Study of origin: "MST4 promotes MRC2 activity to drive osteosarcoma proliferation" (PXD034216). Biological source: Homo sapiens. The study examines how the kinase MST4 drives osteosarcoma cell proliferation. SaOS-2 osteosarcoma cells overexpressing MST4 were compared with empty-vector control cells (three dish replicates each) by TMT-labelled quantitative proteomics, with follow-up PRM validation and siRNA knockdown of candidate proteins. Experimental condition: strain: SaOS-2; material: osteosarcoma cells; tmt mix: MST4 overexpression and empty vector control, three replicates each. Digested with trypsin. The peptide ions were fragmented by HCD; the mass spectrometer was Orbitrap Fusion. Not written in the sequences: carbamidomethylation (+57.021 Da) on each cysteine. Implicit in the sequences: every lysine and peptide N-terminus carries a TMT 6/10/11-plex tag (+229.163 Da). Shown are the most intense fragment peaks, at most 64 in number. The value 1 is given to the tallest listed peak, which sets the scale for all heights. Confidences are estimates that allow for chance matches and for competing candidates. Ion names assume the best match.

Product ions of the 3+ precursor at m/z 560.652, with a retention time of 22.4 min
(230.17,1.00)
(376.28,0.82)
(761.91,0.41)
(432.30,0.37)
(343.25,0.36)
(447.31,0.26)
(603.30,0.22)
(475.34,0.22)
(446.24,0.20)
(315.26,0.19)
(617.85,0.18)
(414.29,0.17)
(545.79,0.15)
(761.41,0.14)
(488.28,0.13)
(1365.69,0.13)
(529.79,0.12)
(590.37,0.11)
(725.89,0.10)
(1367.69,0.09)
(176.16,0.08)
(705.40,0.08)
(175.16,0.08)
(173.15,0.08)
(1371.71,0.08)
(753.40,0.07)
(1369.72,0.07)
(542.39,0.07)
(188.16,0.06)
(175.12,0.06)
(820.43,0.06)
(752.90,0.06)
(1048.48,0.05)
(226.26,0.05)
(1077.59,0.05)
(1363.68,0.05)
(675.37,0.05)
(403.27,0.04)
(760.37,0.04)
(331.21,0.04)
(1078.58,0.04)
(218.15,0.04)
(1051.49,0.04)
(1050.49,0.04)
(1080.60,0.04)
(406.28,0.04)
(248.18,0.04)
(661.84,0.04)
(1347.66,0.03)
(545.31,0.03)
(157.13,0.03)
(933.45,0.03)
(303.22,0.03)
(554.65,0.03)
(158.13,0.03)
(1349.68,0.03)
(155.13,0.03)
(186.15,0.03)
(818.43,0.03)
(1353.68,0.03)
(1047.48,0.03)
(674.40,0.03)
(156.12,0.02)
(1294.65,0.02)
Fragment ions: 376.28 [y1 +K], 475.34 [y2 +V], 590.37 [y3 +D], 705.40 [y4 +D], 820.43 [y5 +D], 617.85 [y7 2+ +GK], 675.37 [y8 2+ +D], 331.21 [b1 +T], 446.24 [b2 +D], 488.28 [b5 2+ +GKD], 545.79 [b6 2+ +D], 603.30 [b7 2+ +D], 303.22 [a1], 554.65 [parent-H2O 3+], 230.17 [intact tag]
First choice: TDGKDDDVK
Estimated probability: 0.99
Mods: only the fixed ones; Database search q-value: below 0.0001; Order taken from the database: G3-K4